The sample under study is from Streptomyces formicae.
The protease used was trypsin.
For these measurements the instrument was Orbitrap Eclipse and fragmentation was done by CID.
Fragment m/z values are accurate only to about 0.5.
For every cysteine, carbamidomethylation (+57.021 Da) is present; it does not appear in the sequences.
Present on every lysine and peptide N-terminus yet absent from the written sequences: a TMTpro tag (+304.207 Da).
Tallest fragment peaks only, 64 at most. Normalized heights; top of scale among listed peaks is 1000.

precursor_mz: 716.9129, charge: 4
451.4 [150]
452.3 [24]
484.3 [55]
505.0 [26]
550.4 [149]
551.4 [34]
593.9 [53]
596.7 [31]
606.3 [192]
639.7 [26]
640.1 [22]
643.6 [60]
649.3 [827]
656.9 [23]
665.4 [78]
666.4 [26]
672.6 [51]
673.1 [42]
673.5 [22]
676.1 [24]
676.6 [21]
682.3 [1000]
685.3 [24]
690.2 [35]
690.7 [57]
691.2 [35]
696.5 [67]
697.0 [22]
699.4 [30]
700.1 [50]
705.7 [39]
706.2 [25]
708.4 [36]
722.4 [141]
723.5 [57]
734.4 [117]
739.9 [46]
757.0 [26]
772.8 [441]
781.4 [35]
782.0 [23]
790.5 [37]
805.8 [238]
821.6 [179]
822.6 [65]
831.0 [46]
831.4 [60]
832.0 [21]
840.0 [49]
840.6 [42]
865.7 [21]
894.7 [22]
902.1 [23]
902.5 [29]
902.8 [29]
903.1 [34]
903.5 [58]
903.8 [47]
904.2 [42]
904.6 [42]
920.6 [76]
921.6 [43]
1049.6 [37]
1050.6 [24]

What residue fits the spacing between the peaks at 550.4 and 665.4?
It works out to 115.0, which fits aspartate (D) (residue mass 115.0).

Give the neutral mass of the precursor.
2863.622 Da. Working: subtract the proton mass 1.00728 from the m/z, then multiply by 4.

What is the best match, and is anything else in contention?
DKDVANQVTVHEVVGDVK (very high, 99%)

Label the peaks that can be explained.
b13^3+ 682.3; b12^3+ 649.3; b16^3+ 772.8; b17^3+ 805.8; b11^3+ 606.3; y5 821.6; y1 451.4; y2 550.4; y4 722.4; b15^3+ or y11-H2O^2+ 734.4; y3 665.4; y6 920.6; y5 isotope 822.6; y4 isotope 723.5; y6 isotope 921.6; y2 isotope 551.4; y3 isotope 666.4; y1 isotope 452.3

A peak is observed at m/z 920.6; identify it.
m/z 920.6, ion y6, the last 6 residues (VVGDVK), charge 1+.

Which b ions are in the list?
b11, b12, b13, b16 and b17.

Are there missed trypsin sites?
n = 1; after K2.

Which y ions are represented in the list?
y1, y2, y3, y4, y5 and y6.